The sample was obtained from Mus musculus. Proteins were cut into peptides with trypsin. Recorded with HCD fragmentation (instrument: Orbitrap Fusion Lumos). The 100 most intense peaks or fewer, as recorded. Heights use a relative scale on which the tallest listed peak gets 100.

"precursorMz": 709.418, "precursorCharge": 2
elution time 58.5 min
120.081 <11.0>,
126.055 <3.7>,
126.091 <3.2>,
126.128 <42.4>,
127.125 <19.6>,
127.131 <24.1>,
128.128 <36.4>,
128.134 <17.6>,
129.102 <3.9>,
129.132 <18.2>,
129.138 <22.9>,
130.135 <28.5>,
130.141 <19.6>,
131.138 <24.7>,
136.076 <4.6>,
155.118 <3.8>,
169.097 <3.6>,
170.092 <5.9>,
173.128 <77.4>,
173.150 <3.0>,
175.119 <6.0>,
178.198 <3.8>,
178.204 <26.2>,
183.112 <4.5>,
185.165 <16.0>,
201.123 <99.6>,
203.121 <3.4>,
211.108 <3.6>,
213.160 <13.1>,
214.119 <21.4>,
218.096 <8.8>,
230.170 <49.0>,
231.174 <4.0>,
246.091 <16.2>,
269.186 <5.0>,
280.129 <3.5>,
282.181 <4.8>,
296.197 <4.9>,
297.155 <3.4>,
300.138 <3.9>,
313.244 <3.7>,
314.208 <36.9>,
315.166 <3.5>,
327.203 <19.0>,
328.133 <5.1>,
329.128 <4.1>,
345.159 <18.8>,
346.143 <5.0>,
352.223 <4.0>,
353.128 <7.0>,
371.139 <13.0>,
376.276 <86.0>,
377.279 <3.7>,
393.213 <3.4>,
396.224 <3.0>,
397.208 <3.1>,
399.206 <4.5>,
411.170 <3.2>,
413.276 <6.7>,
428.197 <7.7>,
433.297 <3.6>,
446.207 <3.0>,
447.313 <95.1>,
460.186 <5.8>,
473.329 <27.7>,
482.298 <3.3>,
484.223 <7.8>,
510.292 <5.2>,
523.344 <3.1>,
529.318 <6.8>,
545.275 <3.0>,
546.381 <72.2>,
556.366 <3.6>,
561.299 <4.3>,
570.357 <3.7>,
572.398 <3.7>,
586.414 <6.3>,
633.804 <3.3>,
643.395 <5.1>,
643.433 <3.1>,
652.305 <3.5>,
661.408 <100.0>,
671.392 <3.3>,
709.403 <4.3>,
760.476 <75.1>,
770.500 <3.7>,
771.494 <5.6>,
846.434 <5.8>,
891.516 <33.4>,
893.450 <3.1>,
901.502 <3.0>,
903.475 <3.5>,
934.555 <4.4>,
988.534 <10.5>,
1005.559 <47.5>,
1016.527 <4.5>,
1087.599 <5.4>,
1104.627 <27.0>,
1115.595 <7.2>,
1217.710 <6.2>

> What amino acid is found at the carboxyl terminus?
K (lysine).

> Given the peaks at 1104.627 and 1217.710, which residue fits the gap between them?
The separation is 113.083, consistent with leucine or isoleucine (L/I) at residue mass 113.084.

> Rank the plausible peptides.
TVIVNMVDVAK(+229.16), probability 99%

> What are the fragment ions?
126.128: tag reporter | 127.125: tag reporter | 127.131: tag reporter | 128.128: tag reporter | 128.134: tag reporter | 129.132: tag reporter | 129.138: tag reporter | 130.135: tag reporter | 130.141: tag reporter | 131.138: tag reporter | 173.128: a(2) | 183.112: b(2)-H2O | 185.165: internal-VI-CO | 201.123: b(2) | 213.160: internal-VI | 214.119: internal-VN | 218.096: internal-NM-CO | 230.170: cleaved tag | 231.174: cleaved tag 13C | 246.091: internal-NM | 296.197: b(3)-H2O | 314.208: b(3) | 327.203: internal-IVN | 345.159: internal-VNM | 346.143: internal-MVD | 376.276: y(1) | 377.279: y(1) 13C | 413.276: b(4) | 447.313: y(2) | 460.186: internal-NMVD | 510.292: b(5)-NH3 | 546.381: y(3) | 643.395: y(4)-H2O | 661.408: y(4) | 760.476: y(5) | 891.516: y(6) | 988.534: y(7)-NH3 | 1005.559: y(7) | 1087.599: y(8)-NH3 | 1104.627: y(8) | 1217.710: y(9)

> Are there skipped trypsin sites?
No.

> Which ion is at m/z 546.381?
Peak m/z 546.381 -> y(3): the last 3 residues (VAK), charge 1+.

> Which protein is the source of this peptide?
Eukaryotic translation initiation factor 5 (Eif5, P59325), residues 34 to 44.